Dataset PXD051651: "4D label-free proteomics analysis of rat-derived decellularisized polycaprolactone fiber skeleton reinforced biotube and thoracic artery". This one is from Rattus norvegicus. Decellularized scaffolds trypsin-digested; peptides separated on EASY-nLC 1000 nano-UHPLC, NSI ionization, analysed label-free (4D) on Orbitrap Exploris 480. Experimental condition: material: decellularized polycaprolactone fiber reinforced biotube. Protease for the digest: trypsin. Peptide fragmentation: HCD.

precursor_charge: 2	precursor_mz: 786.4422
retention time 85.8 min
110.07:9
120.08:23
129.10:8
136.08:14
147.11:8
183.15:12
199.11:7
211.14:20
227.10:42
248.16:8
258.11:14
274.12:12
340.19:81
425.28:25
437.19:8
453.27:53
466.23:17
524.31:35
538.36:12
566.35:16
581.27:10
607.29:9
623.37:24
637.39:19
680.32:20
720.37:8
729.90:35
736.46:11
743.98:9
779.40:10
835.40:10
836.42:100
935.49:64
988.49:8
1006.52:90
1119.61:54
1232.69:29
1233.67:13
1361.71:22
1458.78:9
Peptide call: IPELLAVGVVDSMTK (confidence 99%)
Molecular formula: C70H122N16O22S; Theoretical neutral mass: 1570.8640 Da; Explained intensity: 84%; Taxon: Rattus norvegicus; Order taken from the database: S12-M13
Assigned peaks:
y1: 147.11
y2: 248.16
y4: 466.23
y5: 581.27
y6: 680.32
y7: 779.40
y8: 836.42
y9: 935.49
y10: 1006.52
y11: 1119.61
y12: 1232.69
y14: 1458.78
y14^2: 729.90
b2: 211.14
b3: 340.19
b4: 453.27
b5: 566.35
b6: 637.39
b7: 736.46
y1-H2O: 129.10
a2: 183.15
a4: 425.28
a5: 538.36
int(PE-CO): 199.11
int(PE): 227.10
int(PELLA): 524.31
int(PELLAV): 623.37